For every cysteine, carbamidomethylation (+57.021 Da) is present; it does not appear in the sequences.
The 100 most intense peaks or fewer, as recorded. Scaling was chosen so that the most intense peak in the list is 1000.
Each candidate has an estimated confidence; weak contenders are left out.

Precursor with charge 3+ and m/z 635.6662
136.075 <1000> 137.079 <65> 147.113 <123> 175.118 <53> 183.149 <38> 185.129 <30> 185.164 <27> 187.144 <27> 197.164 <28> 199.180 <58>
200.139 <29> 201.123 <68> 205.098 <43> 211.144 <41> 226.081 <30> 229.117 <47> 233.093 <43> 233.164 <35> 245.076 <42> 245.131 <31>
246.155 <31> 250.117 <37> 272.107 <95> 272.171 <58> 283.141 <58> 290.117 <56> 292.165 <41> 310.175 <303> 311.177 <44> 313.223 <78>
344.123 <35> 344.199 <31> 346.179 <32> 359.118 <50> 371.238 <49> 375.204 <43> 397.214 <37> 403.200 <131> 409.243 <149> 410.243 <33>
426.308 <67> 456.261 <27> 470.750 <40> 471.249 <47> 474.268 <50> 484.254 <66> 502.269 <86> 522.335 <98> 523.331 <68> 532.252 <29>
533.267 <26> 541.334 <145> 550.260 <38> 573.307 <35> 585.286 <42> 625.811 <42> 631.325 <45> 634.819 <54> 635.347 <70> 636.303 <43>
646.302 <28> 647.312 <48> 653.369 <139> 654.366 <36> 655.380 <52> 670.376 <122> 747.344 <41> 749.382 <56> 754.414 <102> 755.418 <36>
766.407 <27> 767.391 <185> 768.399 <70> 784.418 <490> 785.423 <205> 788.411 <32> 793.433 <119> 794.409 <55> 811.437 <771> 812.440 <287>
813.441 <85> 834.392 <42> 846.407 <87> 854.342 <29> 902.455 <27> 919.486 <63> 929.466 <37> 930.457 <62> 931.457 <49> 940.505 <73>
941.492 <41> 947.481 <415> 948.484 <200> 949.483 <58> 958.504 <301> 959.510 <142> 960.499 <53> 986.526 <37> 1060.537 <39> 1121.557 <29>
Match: KALLDENYFGTMLVYK
ID confidence: confident
Next best: none in contention
Mods: none
Molecular formula: C89H137N19O25S
Theoretical neutral mass: 1903.9754 Da
Precursor mass error: +0.7 ppm
Cleavages seen: 13 of 15
Source protein: Phosphate acetyltransferase (eutD, A0ABM5M2B2)
Protein positions: 100-115
Protein's organism: Bacillus atrophaeus
Measured neutral mass: 1903.977 Da
Annotated peaks: 136.075 (imm. Y), 137.079 (imm. Y isotope), 147.113 (y1), 185.129 (internal AL), 200.139 (b2), 201.123 (internal LD-CO), 205.098 (internal FG), 229.117 (internal LD), 233.093 (internal TM), 245.076 (internal DE), 245.131 (internal ML), 272.107 (internal GTM-H2O), 290.117 (internal GTM), 292.165 (y2-H2O), 310.175 (y2), 311.177 (y2 isotope), 313.223 (b3), 344.199 (internal MLV), 346.179 (internal TML), 359.118 (internal DEN), 397.214 (y7-H2O^2), 403.200 (internal GTML), 409.243 (y3), 410.243 (y3 isotope), 426.308 (b4), 470.750 (y8-H2O^2), 471.249 (y8-H2O^2 isotope), 541.334 (b5), 653.369 (y5), 670.376 (b6), 754.414 (y6), 755.418 (y6 isotope), 766.407 (b7-H2O), 767.391 (b7-NH3), 768.399 (b7-NH3 isotope), 784.418 (b7), 785.423 (b7 isotope), 793.433 (y7-H2O), 794.409 (y7-NH3), 811.437 (y7), 812.440 (y7 isotope), 813.441 (y7 2nd isotope), 919.486 (a8), 929.466 (b8-H2O), 930.457 (b8-NH3), 931.457 (b8-NH3 isotope), 947.481 (b8), 948.484 (b8 isotope), 949.483 (b8 2nd isotope), 958.504 (y8), 959.510 (y8 isotope), 1121.557 (y9)

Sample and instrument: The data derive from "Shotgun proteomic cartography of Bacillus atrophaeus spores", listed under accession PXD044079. The sample was sourced from Bacillus atrophaeus ATCC 9372. Protease used: trypsin. The instrument used was Q Exactive HF.